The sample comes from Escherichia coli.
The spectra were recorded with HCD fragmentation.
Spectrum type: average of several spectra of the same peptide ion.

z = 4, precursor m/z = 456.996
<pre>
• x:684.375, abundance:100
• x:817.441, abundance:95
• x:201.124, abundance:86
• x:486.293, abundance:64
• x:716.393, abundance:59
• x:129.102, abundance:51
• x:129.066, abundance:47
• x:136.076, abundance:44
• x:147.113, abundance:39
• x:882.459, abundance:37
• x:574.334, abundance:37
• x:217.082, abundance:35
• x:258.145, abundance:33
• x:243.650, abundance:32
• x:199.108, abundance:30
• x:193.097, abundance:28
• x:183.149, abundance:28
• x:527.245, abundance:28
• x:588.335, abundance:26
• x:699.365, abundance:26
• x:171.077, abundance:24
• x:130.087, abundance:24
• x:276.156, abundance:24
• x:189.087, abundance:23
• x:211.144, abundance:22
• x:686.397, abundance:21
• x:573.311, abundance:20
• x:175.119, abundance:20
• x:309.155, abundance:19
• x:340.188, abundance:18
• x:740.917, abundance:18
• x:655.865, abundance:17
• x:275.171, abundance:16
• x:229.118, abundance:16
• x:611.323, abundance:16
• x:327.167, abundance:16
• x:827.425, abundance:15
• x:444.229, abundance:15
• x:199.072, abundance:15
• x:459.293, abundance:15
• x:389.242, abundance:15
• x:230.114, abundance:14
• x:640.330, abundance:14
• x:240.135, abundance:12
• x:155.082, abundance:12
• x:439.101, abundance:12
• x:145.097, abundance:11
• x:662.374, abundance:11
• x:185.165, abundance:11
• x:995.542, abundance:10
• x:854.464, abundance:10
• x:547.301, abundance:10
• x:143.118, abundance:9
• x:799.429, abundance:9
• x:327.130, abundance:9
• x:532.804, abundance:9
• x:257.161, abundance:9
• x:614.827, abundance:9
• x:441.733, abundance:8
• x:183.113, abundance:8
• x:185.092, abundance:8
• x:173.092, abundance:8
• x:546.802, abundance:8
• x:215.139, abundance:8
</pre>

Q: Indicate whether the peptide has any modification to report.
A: No.

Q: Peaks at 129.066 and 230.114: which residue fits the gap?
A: gap=101.048; residue=threonine (T); residue mass=101.048

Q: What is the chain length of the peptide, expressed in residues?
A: It contains 17 residues.

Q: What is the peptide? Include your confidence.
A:
1. GATDIGYGLRPTHPLEK, 99%

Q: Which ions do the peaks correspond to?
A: 684.38 = y12++, 486.29 = y4+, 129.10 = y1-H2O+, 129.07 = b2+, 136.08 = imm(Y), 147.11 = y1+, 574.33 = y10++, 258.15 = y2-H2O+, 243.65 = y4++, 130.09 = y1-NH3+, 276.16 = y2+, 340.19 = int(PLE), 740.92 = y13++, 655.87 = y11++, 389.24 = y3+, 230.11 = b3+, 327.13 = b4-H2O+